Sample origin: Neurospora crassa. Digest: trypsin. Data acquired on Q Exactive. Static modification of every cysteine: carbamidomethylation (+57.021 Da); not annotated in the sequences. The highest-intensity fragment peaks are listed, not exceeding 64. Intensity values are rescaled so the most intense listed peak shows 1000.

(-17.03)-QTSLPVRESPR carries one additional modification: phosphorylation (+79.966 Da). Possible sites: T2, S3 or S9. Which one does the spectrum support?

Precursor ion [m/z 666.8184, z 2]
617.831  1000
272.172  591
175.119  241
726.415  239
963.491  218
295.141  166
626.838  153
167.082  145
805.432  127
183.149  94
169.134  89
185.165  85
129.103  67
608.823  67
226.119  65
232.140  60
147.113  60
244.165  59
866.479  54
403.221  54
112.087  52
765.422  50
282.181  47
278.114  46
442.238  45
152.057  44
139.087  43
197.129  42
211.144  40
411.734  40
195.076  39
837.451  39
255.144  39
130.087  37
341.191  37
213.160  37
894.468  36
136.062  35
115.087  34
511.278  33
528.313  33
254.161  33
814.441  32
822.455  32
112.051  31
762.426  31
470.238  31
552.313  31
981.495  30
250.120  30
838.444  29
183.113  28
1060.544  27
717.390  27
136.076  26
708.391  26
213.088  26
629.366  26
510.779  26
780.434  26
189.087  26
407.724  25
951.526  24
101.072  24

The modification is assigned to S9: (-17.03)-QTSLPVRES(+79.97)PR. S9, not S3, is consistent with b7+ at 765.422 and b8+ at 894.468. It is S9, and not T2, that fits b2+ at 213.088, b7+ at 765.422 and b8+ at 894.468.

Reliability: confident
Explained peaks:
y1+: 175.119
y2+: 272.172
b2+: 213.088
b7+: 765.422
b8+: 894.468
y2-H2O+: 254.161
y2-NH3+: 255.144
y3-H3PO4+: 341.191
y4-H3PO4+: 470.238
y7-H3PO4+: 822.455
y7-H3PO4++: 411.734
b2-H2O+: 195.076
b9-H3PO4+: 963.491
b10-H3PO4+: 1060.544
a8+: 866.479
precursor-H3PO4++: 617.831
int(PV-CO): 169.134
int(LP-CO): 183.149
int(TS): 189.087
int(PV): 197.129
int(LP): 211.144
immonium Q: 101.072
immonium R-NH3: 112.087